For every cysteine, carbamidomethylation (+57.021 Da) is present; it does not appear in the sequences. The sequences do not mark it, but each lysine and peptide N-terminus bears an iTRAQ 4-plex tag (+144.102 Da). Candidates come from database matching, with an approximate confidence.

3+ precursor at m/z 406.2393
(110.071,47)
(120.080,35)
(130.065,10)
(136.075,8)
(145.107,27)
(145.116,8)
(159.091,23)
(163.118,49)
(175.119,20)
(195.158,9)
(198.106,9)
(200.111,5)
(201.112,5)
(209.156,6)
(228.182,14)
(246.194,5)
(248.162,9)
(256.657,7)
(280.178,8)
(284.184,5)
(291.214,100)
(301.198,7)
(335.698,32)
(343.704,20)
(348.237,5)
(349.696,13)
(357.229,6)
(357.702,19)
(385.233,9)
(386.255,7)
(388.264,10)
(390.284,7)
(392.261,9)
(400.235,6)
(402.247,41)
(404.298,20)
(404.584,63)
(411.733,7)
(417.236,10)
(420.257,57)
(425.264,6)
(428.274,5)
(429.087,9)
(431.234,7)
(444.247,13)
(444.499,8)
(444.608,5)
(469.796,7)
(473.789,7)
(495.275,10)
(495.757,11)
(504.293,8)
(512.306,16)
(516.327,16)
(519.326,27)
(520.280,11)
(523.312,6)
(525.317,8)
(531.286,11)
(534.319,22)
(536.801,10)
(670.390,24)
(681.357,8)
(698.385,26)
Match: RPGGWVEK
Posterior probability: 0.99
Mods: only the fixed ones | Calculated monoisotopic mass: 1215.6968 Da | Precursor error: -0.6 ppm | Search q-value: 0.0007 | Precursor neutral mass: 1215.696 Da | Residues the ladder does not order: R1-G4
Matched peaks: y1 291.214 | y2 420.257 | y3 519.326 | b4 512.306 | b4++ 256.657 | b5 698.385 | b5++ 349.696 | y2-H2O 402.247 | b4-NH3 495.275 | b5-NH3 681.357 | a5 670.390 | precursor-H2O+++ 400.235 | immonium W 159.091 | tag ion 145.107

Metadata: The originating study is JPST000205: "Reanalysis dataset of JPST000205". Taxonomy: Homo sapiens. Digestion was done with trypsin. Source instrument: LTQ Orbitrap Velos.